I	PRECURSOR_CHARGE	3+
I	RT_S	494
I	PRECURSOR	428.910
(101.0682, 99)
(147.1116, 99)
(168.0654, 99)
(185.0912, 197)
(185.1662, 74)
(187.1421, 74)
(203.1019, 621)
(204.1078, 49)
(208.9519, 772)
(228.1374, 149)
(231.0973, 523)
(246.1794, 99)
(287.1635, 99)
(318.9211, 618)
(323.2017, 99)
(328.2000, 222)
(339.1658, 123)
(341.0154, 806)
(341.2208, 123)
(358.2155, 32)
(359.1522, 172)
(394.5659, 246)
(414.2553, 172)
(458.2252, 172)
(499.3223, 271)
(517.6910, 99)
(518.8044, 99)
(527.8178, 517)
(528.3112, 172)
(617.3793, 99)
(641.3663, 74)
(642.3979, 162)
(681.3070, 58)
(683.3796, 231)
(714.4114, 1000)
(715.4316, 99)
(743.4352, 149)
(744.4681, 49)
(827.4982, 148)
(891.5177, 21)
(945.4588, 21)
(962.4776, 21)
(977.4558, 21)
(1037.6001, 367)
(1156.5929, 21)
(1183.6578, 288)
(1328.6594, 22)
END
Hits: {"TEQVIPGKGEVK": 0.99}
Backbone bonds with an ion: 7 of 11
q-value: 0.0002
Assigned peaks: 147.1116 is y1; 246.1794 is y2; 714.4114 is y7; 827.4982 is y8; 414.2553 is y8(2+); 527.8178 is y10(2+); 1183.6578 is y11; 231.0973 is b2; 359.1522 is b3; 458.2252 is b4; 1037.6001 is y10-NH3; 518.8044 is y10-H2O(2+); 203.1019 is a2; 204.1078 is a2 13C

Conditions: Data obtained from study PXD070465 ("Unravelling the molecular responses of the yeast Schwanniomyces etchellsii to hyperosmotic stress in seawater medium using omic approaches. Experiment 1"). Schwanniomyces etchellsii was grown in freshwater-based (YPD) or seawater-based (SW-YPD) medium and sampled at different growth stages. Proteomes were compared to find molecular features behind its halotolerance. Sample conditions: organism: Schwanniomyces etchellsii; strain: CECT 11406; material: yeast cells. The protease here was trypsin. Measured on TripleTOF 6600+.